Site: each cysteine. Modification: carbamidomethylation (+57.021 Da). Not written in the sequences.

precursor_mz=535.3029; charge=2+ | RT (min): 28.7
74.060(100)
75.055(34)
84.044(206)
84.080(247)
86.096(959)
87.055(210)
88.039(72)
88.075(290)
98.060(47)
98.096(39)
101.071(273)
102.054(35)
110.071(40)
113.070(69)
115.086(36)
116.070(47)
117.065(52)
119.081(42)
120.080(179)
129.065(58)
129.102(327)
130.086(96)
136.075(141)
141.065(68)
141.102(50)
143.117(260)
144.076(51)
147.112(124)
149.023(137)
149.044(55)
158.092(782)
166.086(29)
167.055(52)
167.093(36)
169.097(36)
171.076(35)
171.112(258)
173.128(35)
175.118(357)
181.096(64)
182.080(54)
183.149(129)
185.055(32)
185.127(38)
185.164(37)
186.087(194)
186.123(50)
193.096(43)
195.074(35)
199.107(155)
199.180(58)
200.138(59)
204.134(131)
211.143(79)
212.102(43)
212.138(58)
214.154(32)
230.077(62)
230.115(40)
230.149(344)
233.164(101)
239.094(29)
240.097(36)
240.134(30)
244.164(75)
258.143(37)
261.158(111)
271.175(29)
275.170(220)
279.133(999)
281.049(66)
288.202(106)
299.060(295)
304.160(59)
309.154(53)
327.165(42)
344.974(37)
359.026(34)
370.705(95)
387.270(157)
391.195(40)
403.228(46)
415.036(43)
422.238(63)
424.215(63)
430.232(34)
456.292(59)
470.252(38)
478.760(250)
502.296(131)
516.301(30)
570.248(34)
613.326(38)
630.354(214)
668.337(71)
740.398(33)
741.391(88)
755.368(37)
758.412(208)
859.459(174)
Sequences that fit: {"IPTQQDVLR": "50%", "LPTQQDVLR": "50%"}
The I/L forms fit the peaks equally well.
Observed mass: 1068.591 Da
Peak annotations (top candidate): 86.096 is L/I immonium | 158.092 is y1-NH3 | 175.118 is y1 | 101.071 is Q immonium | 478.760 is y8(2+) | 630.354 is y5 | 758.412 is y6 | 84.044 is Q-NH3 immonium | 859.459 is y7 | 387.270 is y3 | 502.296 is y4 | 183.149 is a2 | 288.202 is y2 | 74.060 is T immonium | 370.705 is y6-H2O(2+) | 741.391 is y6-NH3 | 211.143 is b2 | 88.039 is D immonium | 422.238 is b4-H2O | 309.154 is int. PTQ-H2O | 327.165 is int. PTQ | 613.326 is y5-NH3 | 570.248 is int. PTQQD | 430.232 is y7(2+) | 740.398 is y6-H2O | 271.175 is y2-NH3

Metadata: Protein digestion was performed with trypsin. Fragmentation | HCD.